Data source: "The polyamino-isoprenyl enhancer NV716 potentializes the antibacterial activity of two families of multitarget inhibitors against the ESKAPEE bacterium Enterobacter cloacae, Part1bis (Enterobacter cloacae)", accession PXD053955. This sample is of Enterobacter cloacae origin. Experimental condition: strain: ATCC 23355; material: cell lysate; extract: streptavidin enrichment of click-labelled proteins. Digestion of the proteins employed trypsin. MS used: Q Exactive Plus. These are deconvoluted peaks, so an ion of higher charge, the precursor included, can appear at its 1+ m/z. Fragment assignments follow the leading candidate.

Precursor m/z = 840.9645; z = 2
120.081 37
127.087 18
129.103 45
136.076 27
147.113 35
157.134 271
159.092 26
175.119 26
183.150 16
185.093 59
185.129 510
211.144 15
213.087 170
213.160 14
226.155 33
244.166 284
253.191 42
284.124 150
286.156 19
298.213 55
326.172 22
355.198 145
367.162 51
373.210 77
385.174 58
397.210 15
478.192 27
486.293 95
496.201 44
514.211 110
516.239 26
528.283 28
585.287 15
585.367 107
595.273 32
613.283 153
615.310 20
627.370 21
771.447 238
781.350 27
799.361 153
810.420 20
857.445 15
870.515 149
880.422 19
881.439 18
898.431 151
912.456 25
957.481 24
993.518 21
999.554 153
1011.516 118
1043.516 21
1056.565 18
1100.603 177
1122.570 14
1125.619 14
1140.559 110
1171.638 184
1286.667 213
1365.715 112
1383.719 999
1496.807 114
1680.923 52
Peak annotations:
mz,ion
147.113,y1
244.166,y2
373.210,y3
486.293,y4
585.367,y5
771.447,y6
870.515,y7
999.554,y8
1100.603,y9
1171.638,y10
1286.667,y11
1383.719,y12
1496.807,y13
185.129,b2
298.213,b3
129.103,y1-H2O
226.155,y2-H2O
355.198,y3-H2O
1365.715,y12-H2O
157.134,a2
1680.923,parent
183.150,int. LP-CO
185.093,int. PD-CO
211.144,int. LP
213.087,int. PD
213.160,int. VI
284.124,int. PDA
286.156,int. VW
326.172,int. LPD
385.174,int. PDAT
397.210,int. LPDA
528.283,int. WVIE
613.283,int. PDATEV
159.092,Imm-W
Leading candidate: ALLPDATEVWVIEPK
Confidence: very high, 99%
Competing matches: n/a
Mods: none
Precursor error: +0.6 ppm
Share of listed intensity explained: 79%
Bonds covered: 13 of 14
Protein: 1,4-alpha-glucan branching enzyme GlgB (glgB, A0A144KHJ5)
Residues: 68-82
Precursor neutral mass: 1679.914 Da